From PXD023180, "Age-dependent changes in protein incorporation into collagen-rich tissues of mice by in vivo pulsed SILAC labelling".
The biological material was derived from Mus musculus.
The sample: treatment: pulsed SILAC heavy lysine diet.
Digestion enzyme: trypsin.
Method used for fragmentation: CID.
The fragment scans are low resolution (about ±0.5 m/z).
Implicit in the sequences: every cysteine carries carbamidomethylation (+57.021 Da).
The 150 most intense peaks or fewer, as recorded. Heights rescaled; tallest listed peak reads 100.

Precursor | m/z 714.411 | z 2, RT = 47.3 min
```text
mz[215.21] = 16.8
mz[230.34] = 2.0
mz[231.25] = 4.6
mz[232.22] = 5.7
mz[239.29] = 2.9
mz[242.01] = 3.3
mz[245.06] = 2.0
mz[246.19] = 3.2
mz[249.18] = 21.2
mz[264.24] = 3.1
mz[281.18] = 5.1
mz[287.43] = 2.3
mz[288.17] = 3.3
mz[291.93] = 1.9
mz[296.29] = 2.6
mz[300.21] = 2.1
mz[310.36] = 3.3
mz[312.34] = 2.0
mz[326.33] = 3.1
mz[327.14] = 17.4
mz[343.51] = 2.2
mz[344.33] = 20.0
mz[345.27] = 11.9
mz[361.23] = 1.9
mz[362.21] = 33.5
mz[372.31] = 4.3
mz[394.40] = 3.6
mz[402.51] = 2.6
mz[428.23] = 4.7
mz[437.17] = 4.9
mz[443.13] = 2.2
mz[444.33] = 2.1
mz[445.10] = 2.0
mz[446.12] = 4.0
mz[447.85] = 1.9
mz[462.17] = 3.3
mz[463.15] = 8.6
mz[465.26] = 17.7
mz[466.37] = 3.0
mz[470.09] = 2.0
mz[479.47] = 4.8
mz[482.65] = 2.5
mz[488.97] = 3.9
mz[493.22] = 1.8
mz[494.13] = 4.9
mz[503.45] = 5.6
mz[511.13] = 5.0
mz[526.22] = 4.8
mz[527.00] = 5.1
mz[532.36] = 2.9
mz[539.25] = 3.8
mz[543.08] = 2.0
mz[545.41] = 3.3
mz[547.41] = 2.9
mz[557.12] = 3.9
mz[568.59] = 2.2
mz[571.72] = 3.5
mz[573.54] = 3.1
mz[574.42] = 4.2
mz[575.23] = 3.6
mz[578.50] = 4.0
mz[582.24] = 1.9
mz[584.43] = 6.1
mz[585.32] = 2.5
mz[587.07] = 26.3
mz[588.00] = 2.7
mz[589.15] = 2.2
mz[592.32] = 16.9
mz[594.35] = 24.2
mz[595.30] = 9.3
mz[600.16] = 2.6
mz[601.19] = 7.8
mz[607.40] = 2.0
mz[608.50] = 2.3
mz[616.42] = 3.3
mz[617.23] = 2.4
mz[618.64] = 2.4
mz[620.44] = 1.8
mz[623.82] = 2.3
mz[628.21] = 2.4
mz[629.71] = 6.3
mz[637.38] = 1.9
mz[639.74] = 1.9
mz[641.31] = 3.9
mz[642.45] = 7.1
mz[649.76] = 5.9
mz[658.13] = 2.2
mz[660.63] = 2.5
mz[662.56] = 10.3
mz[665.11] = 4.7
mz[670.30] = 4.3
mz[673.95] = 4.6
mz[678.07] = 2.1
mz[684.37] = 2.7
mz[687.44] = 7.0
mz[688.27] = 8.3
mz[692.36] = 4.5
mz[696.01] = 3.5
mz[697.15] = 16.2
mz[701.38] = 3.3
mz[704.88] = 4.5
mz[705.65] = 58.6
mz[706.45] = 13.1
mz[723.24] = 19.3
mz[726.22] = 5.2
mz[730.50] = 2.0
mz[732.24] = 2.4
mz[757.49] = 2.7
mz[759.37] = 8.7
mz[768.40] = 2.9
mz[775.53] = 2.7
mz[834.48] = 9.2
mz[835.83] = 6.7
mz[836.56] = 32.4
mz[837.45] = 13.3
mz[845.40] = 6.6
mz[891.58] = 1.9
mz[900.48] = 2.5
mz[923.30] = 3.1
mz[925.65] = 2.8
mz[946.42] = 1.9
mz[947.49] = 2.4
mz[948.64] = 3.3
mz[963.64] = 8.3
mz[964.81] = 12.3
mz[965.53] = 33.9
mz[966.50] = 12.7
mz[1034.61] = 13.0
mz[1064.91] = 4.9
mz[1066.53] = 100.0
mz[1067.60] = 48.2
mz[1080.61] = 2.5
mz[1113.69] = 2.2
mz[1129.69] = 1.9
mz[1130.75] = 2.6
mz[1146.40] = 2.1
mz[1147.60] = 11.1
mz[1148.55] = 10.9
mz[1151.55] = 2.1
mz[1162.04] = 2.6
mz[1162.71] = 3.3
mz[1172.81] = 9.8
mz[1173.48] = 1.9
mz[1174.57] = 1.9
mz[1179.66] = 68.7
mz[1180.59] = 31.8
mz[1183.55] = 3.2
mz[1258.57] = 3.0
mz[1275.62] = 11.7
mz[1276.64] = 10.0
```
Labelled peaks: 281.18: y2; 394.40: y3; 465.26: y4; 594.35: y5; 836.56: y7; 965.53: y8; 1066.53: y9; 1179.66: y10; 249.18: b2; 362.21: b3; 463.15: b4; 592.32: b5; 834.48: b7; 963.64: b8; 1034.61: b9; 1147.60: b10; 1275.62: b11; 947.49: y8-H2O; 231.25: b2-H2O; 232.22: b2-NH3; 344.33: b3-H2O; 687.44: b6-H2O; 705.65: p-H2O++; 466.37: y4 13C; 595.30: y5 13C; 837.45: y7 13C; 966.50: y8 13C; 1067.60: y9 13C; 1180.59: y10 13C; 1276.64: b11 13C
Peptide: NK(+6.02)LTELEEALQK(+6.02) (prob. 99%)
Elemental formula: C49[13C]12H106N16O22 | Theoretical neutral mass: 1426.8070 Da | Share of listed intensity explained: 55% | Bonds covered: 9 of 11 | Protein match: Keratin, type II cytoskeletal 5 (Krt5, Q922U2) | Organism: Mus musculus | Observed mass: 1426.807 Da | Residues the ladder does not order: N1-K2, L6-E7